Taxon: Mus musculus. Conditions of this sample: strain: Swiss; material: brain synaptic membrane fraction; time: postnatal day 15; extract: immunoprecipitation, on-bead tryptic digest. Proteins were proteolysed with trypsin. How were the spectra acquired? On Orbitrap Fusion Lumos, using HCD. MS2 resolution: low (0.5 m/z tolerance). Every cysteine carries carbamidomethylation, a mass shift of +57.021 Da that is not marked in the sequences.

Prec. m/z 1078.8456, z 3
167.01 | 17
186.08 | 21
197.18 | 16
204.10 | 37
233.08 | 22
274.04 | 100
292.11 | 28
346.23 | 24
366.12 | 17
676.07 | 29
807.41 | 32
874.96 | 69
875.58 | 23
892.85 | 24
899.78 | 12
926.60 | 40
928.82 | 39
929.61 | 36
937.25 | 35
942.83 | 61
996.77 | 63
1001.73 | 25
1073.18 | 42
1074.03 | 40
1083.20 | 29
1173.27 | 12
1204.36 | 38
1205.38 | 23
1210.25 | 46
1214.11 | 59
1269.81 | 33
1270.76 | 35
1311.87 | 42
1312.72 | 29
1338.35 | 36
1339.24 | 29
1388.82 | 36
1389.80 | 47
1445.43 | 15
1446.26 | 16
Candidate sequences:
1) TMLITHMQDLQEVTQDLHYENFRSER (confidence 0.90)
Mods: none
Chemical formula: C138H216N40O46S2
Calculated monoisotopic mass: 3233.5234 Da
Precursor mass error: -2.6 ppm
Bonds covered: 9 of 25
Organism: Mus musculus
Observed mass: 3233.515 Da
Peak identities: b16^2 (942.83), b20^2 (1214.11), prec-18^3 (1073.18), y19^2 (1204.36), y21^2 (1338.35), y22^2 (1388.82), y7 (937.25), y20^2 (1269.81), y10^2 (676.07), y24^3 (1001.73), y21^3 (892.85), b3 (346.23), b2 (233.08), y23^2 (1445.43)